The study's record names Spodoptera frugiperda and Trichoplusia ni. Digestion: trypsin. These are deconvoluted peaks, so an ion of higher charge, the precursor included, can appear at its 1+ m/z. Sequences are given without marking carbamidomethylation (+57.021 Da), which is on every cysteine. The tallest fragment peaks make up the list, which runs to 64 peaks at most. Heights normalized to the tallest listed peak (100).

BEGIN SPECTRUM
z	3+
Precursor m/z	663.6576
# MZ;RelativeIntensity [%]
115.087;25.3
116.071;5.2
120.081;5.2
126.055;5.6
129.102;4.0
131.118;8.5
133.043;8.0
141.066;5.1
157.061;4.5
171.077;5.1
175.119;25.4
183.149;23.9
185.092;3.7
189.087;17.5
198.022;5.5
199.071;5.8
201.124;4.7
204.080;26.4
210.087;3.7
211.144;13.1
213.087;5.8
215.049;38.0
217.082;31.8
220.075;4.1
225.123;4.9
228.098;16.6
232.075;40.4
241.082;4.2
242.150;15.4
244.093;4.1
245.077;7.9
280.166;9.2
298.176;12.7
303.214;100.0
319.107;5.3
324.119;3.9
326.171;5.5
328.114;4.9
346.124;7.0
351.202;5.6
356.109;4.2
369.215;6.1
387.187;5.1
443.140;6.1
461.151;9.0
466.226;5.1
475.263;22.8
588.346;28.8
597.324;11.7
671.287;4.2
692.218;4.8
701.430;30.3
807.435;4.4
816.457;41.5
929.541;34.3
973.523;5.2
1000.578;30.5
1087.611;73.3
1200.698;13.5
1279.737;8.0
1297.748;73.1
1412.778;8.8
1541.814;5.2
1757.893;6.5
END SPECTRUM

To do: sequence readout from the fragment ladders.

The precursor, m/z 663.6576 with charge state 3+, has neutral mass 1987.951 Da.

In the y series, reading runs from the C-terminus and begins at water plus a proton (19.018):
y1 175.119: +156.101 = R
y2 303.214: +128.095 = K
y4 475.263: +172.049 = a gap, perhaps D + G
y5 588.346: +113.083 = L/I
y6 701.430: +113.084 = L/I
y7 816.457: +115.027 = D
y8 929.541: +113.084 = L/I
y9 1000.578: +71.037 = A
y10 1087.611: +87.033 = S
y11 1200.698: +113.087 = L/I
y12 1297.748: +97.050 = P
y13 1412.778: +115.030 = D
y14 1541.814: +129.036 = E
y16 1757.893: +216.079 = a gap, perhaps D + T, or E + S
Intact peptide (MH+) less the final y ion: 231.07 = a gap, perhaps A + C(+57.02)

b-ion series, N-terminus onward, starting at 1.007 (a proton):
b2 232.075: +231.068 = a gap, perhaps A + C(+57.02)
b3 319.107: +87.032 = S
b? 692.218: +373.111 = a gap, not read here

The complement of y 1541.814 lies 129.04 from b 319.107: E

So far the sequence reads <gap 231.068>SEEDPLSALDLL<gap 172.049>KR, with masses in place of the unread parts. L = Leu or Ile.

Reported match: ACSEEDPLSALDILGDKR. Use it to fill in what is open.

231.068: AC(+57.02), 231.068 by calculation
172.049: GD, 172.048 by calculation
Peptide mass: 1987.952 Da (calculated).

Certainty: very strong, 99%
Peak assignments:
133.043,immonium C(cam)
175.119,y_1
183.149,int PL-CO
185.092,int DP-CO
189.087,int SE-CO
199.071,int SE-H2O
201.124,int LS
204.080,a_2
211.144,int PL
213.087,int DP
217.082,int SE
232.075,b_2
245.077,int ED
280.166,int PLS-H2O
298.176,int PLS
303.214,y_2
319.107,b_3
326.171,int DPL
328.114,int SEE-H2O
346.124,int SEE
369.215,int PLSA
387.187,int SALD
461.151,int SEED
475.263,y_4
588.346,y_5
597.324,int PLSALD
692.218,b_6
701.430,y_6
816.457,y_7
929.541,y_8
1000.578,y_9
1087.611,y_10
1200.698,y_11
1279.737,y_12-H2O
1297.748,y_12
1412.778,y_13
1541.814,y_14
1757.893,y_16